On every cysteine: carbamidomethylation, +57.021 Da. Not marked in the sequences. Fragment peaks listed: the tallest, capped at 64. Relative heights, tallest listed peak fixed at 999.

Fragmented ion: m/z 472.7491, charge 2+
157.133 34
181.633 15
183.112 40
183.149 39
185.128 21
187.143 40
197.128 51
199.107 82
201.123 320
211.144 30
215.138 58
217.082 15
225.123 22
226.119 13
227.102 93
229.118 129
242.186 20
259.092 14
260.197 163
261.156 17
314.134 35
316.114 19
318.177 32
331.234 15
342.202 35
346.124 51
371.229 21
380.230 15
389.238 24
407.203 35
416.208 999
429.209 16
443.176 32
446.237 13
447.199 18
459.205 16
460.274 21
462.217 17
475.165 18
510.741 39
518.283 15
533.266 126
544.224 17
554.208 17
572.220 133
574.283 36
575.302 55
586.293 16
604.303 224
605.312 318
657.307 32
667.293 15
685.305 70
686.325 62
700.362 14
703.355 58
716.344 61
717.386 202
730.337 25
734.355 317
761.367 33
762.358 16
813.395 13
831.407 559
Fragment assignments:
a2 183.149
PE-CO internal 199.107
b2 211.144
ES internal 217.082
PE internal 227.102
y2-H2O 242.186
EE internal 259.092
y2 260.197
PES internal 314.134
ESE internal 346.124
y3-H2O 371.229
y3 389.238
y7-H2O++ 407.203
y7++ 416.208
PESE internal 443.176
SEEL internal 459.205
ESEE internal 475.165
y4 518.283
PESEE internal 572.220
y5 605.312
a6 657.307
b6-H2O 667.293
b6 685.305
y6-H2O 716.344
y6 734.355
y7-H2O 813.395
y7 831.407
Likeliest peptide: IPESEELK [99%]
Mods: none
Molecular formula: C41H69N9O16
Precursor mass error: -2.7 ppm
Bonds covered: 6 of 7
Protein match: Protein DOP1 (DOP1, Q03921)
Position in protein: 632-639
Taxon: Saccharomyces cerevisiae

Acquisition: Sample organism: Saccharomyces cerevisiae. Experimental condition: strain: BY4741; material: isolated vacuoles; genotype: vps35 deletion; time: stationary phase. Peptides were produced with trypsin as the protease. Instrument = Orbitrap Eclipse; fragmentation = HCD.